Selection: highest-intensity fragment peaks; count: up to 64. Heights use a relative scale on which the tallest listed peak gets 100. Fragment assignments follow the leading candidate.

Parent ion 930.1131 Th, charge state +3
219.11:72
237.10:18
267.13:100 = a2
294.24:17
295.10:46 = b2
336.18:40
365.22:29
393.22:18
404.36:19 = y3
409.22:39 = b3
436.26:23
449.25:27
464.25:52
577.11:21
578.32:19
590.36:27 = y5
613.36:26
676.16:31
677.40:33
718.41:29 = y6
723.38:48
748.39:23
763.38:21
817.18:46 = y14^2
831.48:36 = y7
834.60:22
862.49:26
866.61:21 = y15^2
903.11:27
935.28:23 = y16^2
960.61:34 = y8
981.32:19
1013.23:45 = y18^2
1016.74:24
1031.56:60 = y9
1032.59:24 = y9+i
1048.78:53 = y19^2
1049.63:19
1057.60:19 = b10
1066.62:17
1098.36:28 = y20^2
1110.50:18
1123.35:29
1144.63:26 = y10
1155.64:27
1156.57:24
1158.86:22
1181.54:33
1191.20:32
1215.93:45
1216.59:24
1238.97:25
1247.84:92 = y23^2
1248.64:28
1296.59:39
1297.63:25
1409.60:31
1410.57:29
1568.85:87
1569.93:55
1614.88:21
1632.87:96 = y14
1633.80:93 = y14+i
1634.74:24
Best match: YMNANVAGVHVPDEM(ox)IAELQADKEK [near certain]
Modified residues: oxidation on M15
Chemical formula: C119H190N32O41S2
Precursor error: -1.2 ppm
Neutral mass: 2787.317 Da
Stretches of unproven order: Y1-M2, A4-N5, G8-V9, P12-M15, A21-D22, K23-K25

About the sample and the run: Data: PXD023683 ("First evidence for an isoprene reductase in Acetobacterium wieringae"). Sample conditions: organism: enrichment culture (Acetobacterium wieringae and Comamonas sp.); material: cells; medium: H2/bicarbonate minimal medium; treatment: isoprene; time: 10 days. Proteolytic enzyme: trypsin. Spectra from Orbitrap Fusion Lumos, fragmentation method HCD. The fragment scans are low resolution (about ±0.5 m/z).